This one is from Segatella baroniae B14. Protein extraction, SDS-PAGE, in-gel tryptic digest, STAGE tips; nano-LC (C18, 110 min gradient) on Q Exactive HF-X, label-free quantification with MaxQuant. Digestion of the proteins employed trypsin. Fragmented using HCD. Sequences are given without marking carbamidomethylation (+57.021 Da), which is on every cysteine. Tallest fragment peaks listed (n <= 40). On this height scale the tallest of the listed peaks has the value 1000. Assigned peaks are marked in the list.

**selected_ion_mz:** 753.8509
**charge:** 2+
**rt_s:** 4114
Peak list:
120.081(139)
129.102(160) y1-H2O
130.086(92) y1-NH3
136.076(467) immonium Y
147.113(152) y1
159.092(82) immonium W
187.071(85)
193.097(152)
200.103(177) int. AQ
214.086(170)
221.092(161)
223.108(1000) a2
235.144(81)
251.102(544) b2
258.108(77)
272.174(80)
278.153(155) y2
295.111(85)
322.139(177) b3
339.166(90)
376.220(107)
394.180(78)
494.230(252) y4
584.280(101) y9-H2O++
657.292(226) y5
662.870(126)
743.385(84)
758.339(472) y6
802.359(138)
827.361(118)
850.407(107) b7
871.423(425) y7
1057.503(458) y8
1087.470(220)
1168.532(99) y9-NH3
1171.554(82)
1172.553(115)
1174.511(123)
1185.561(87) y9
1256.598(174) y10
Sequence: SYAQWLTYSEMK
Match probability: 0.99
Modified residues: none | Precursor mass error: +0.8 ppm | Share of listed intensity explained: 70% | Bonds covered: 9 of 11 | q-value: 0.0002 | Protein: Glycoside hydrolase, family 28 (PBR_0609, D8DZK3) | Protein positions: 475-486 | Protein's organism: Segatella baroniae | Observed mass: 1505.687 Da